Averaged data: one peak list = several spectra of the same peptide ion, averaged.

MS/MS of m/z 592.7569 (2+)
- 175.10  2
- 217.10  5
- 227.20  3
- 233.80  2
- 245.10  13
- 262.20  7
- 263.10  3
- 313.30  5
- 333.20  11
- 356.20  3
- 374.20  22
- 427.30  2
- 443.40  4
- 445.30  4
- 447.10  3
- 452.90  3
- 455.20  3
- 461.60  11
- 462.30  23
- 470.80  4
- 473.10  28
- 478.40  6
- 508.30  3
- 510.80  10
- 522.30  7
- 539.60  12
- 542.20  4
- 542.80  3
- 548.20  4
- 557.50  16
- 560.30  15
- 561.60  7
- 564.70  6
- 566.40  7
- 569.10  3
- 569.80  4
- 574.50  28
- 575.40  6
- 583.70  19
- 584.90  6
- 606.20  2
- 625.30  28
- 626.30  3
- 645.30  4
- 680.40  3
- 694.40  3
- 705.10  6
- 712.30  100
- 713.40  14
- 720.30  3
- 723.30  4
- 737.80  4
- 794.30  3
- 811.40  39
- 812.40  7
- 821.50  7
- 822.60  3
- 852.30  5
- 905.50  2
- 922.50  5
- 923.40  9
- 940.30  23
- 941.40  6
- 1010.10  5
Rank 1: DEEVSYEASR
Estimated probability: 99%
Intensity explained: 61% | Bond coverage: 8 of 9 | Species: Schizosaccharomyces pombe | Order taken from the database: D1-E2
Annotation:
| m/z | ion |
|---|---|
| 175.10 | y(1) +R |
| 262.20 | y(2) +S |
| 333.20 | y(3) +A |
| 462.30 | y(4) +E |
| 625.30 | y(5) +Y |
| 712.30 | y(6) +S |
| 811.40 | y(7) +V |
| 245.10 | b(2) +DE |
| 374.20 | b(3) +E |
| 473.10 | b(4) +V |
| 560.30 | b(5) +S |
| 723.30 | b(6) +Y |
| 852.30 | b(7) +E |
| 923.40 | b(8) +A |
| 694.40 | y(6)-H2O |
| 922.50 | y(8)-H2O |
| 227.20 | b(2)-H2O |
| 356.20 | b(3)-H2O |
| 455.20 | b(4)-H2O |
| 542.20 | b(5)-H2O |
| 217.10 | a(2) |
| 583.70 | parent-H2O++ |
| 626.30 | y(5) isotope |
| 713.40 | y(6) isotope |
| 812.40 | y(7) isotope |

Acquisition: The sample under study is from Schizosaccharomyces pombe. Acquired with CID fragmentation. Low-resolution MS/MS; allow 0.5 m/z on fragment masses.